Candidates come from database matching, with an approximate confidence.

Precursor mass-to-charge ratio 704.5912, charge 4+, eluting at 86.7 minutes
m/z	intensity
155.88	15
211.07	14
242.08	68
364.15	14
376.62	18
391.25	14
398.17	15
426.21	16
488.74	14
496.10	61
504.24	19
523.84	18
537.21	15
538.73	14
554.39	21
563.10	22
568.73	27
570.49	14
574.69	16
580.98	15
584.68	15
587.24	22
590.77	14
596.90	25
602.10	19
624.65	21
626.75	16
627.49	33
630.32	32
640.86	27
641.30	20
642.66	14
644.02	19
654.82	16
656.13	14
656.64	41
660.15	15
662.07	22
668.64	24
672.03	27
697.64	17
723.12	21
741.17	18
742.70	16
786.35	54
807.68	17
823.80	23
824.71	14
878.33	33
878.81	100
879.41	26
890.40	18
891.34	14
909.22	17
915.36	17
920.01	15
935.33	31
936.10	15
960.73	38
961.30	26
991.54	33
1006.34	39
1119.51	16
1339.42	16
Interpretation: YLHDTPPAPGVDRVQYPGEYEAANR
Confidence: strong, 90%
PTMs: none | Formula: C125H183N35O40 | Mass error: -0.2 ppm | Matched intensity: 14% | Bond coverage: 8 of 24 | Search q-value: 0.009 | Taxon: Cupriavidus necator | Precursor neutral mass: 2814.336 Da | Residues the ladder does not order: Y1-T5, P7-A8, P9-V11, D12-Q15, G18-E19, Y20-R25
Marked peaks: 364.15 (b6++) | 574.69 (b11++) | 630.32 (b5+) | 723.12 (y6+) | 823.80 (b15++) | 909.22 (y8+) | 960.73 (y17++) | 1006.34 (y9+) | 1119.51 (b20-H2O++)

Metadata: Taxon: Cupriavidus necator H16. Conditions of this sample: strain: H16 (ATCC 17699); material: cell pellet; medium: defined minimal medium DSM 55 modified. The proteins were cleaved with trypsin. For these measurements the instrument was Orbitrap Fusion Lumos. Fragment tolerance: 0.5 m/z.